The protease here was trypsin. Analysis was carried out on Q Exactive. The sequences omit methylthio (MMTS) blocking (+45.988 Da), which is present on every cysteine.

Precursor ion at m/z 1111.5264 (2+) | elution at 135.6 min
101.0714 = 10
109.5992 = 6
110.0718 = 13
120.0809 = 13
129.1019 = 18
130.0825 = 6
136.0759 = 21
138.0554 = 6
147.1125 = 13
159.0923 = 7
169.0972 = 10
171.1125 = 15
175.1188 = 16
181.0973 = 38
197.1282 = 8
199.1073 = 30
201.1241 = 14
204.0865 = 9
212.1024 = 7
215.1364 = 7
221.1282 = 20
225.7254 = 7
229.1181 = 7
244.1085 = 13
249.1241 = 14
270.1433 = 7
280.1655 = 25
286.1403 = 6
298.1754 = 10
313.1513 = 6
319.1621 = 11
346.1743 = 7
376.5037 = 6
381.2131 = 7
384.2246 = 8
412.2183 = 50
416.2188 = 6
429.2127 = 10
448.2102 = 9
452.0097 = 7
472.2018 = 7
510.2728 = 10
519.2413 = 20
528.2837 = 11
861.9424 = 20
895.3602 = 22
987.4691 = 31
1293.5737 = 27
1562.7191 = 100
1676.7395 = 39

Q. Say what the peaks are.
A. 101.0714 = imm. Q | 120.0809 = imm. F | 129.1019 = y1-H2O | 147.1125 = y1 | 169.0972 = internal-PA | 171.1125 = internal-VA | 181.0973 = internal-PT-H2O | 199.1073 = internal-PT | 201.1241 = internal-TV | 212.1024 = internal-NP | 221.1282 = a2 | 229.1181 = internal-EV | 249.1241 = b2 | 270.1433 = internal-PAT | 280.1655 = internal-PTV-H2O | 286.1403 = internal-GEV | 298.1754 = internal-PTV | 319.1621 = y3 | 346.1743 = b3 | 412.2183 = internal-PTVN | 429.2127 = b4-H2O | 448.2102 = y4 | 519.2413 = y5 | 528.2837 = b5-H2O | 895.3602 = y8 | 987.4691 = y19++ | 1293.5737 = y12 | 1562.7191 = y15 | 1676.7395 = y16

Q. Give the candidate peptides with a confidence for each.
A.
1. TFPTVNPATGEVICQVAEGDK (0.99)

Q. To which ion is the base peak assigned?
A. m/z: 1562.7191 | Ion: y15 | Description: the last 15 residues (PATGEVICQVAEGDK), charge 1+